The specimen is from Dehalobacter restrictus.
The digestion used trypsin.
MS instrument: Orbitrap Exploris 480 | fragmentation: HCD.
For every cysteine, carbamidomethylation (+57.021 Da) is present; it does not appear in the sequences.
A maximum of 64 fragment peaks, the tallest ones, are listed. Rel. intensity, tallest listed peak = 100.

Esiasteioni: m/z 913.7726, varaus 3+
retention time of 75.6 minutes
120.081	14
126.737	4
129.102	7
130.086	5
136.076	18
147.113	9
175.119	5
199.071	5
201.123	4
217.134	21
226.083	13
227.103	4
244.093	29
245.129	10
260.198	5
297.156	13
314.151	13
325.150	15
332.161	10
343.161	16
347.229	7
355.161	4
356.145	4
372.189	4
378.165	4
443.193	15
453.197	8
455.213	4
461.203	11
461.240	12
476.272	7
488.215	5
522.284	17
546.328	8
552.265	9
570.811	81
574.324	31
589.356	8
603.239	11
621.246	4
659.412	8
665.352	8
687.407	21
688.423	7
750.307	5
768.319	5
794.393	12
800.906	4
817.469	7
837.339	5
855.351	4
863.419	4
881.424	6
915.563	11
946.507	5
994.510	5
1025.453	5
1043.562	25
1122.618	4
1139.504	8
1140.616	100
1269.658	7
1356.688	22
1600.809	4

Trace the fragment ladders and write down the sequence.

Precursor: m/z 913.7726; charge: 3+; neutral mass: 2738.296 Da.

With water plus a proton (19.018) as the starting point, the y ladder from the C-terminus reads:
y1 147.113: +128.095 = K
y2 260.198: +113.085 = L/I
y3 347.229: +87.031 = S
y4 476.272: +129.043 = E
y5 589.356: +113.084 = L/I
y6 688.423: +99.067 = V
y7 817.469: +129.046 = E
y8 946.507: +129.038 = E
y9 1043.562: +97.055 = P
y10 1140.616: +97.054 = P
y11 1269.658: +129.042 = E
y12 1356.688: +87.030 = S
y14 1600.809: +244.121 = tentatively F + P, or L/I + M, order unknown
Delta (MH+ - last y): 1138.49 = a stretch that the mass alone does not identify

b ions in order from the N-terminus, measured from a proton (1.007):
b2 244.093: +243.086 = tentatively D + Q, or E + N, or G + W, order unknown
b3 343.161: +99.068 = V
b5 621.246: +278.085 = tentatively D + Y, or M + M(+15.99), order unknown
b6 768.319: +147.073 = F
b7 855.351: +87.032 = S
b9 1025.453: +170.102 = tentatively A + V, or G + L/I, order unknown
b10 1139.504: +114.051 = N

Partial sequence: [243.086 Da]V[278.085 Da]FS[170.102 Da]N[244.121 Da]SEPPEEVLESLK. L stands for leucine or isoleucine, which have the same mass.

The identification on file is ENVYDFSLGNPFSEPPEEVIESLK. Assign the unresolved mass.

243.086 = EN (calculated 243.086)
278.085 = YD (calculated 278.090)
170.102 = LG (calculated 170.106)
244.121 = PF (calculated 244.121)
The peptide's calculated mass is 2738.296 Da.

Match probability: 0.99
Assignments: y10 1140.616, y10^2 570.811, b2 244.093, y9 1043.562, y12 1356.688, internal PF-CO 217.134, imm(Y) 136.076, y9^2 522.284, b3 343.161, b3-H2O 325.150, imm(F) 120.081, b2-H2O 226.083, internal PFS-H2O 314.151, b5-H2O 603.239, internal PFSE 461.203, internal PF 245.129, internal PFS 332.161, y1 147.113, internal PPEEV 552.265, internal PPEEVI 665.352, y5 589.356, internal EPPE 453.197, b10 1139.504, y11 1269.658, y1-H2O 129.102, y4 476.272, y3 347.229, y6 688.423, y7 817.469, y1-NH3 130.086, b6 768.319, y8 946.507, b9 1025.453, b4-H2O 488.215, b6-H2O 750.307, b7-H2O 837.339, y2 260.198, internal PEE 356.145, y14 1600.809, internal VYD 378.165, internal PEEV 455.213, b7 855.351, internal SL 201.123, y14^2 800.906, internal EP 227.103, b5 621.246, internal SLGN 372.189